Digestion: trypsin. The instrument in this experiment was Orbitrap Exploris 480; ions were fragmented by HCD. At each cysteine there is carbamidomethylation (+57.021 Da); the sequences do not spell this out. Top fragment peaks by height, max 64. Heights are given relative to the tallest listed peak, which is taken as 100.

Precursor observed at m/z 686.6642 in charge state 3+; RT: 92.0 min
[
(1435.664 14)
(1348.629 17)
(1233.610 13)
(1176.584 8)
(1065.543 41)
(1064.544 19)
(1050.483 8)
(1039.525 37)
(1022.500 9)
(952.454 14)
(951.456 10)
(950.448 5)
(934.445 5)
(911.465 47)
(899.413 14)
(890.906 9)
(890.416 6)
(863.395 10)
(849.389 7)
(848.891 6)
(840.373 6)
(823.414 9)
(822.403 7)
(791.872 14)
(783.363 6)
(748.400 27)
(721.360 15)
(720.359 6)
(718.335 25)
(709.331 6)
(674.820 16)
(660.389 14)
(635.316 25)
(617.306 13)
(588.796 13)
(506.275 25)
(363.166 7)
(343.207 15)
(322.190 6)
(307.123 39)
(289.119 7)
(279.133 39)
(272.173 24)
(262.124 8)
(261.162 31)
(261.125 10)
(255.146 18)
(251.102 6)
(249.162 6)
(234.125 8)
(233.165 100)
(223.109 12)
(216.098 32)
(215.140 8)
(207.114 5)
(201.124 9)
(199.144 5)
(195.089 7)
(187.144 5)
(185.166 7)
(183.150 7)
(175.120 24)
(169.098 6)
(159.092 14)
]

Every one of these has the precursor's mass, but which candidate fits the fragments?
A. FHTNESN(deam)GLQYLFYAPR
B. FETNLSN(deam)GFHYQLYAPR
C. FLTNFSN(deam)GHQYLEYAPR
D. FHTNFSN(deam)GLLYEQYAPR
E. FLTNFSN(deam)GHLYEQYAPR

Candidate C, FLTNFSN(deam)GHQYLEYAPR. Series b and y, matched ions: 4 for A, 4 for B, 20 for C, 5 for D and 17 for E.

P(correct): 0.99
Fragment assignments:
233.165: a2
911.465: y7
1039.525: y8
216.098: int. TN
261.162: b2
748.400: y6
635.316: y5
506.275: y4
718.335: y12(2+)
175.120: y1
272.173: y2
255.146: y2-NH3
1348.629: y11
674.820: y11(2+)
343.207: y3
1435.664: y12
899.413: y15(2+)
791.872: y13(2+)
588.796: y9(2+)
1233.610: y10
617.306: y10(2+)
1022.500: y8-NH3
890.906: y15-NH3(2+)
1176.584: y9
215.140: int. LT
363.166: int. TNF
849.389: b14-H2O(2+)
195.089: int. GH
783.363: y13-NH3(2+)
709.331: y12-H2O(2+)
840.373: y14-NH3(2+)
890.416: y15-H2O(2+)
848.891: y14(2+)
169.098: int. AP
187.144: int. LT-CO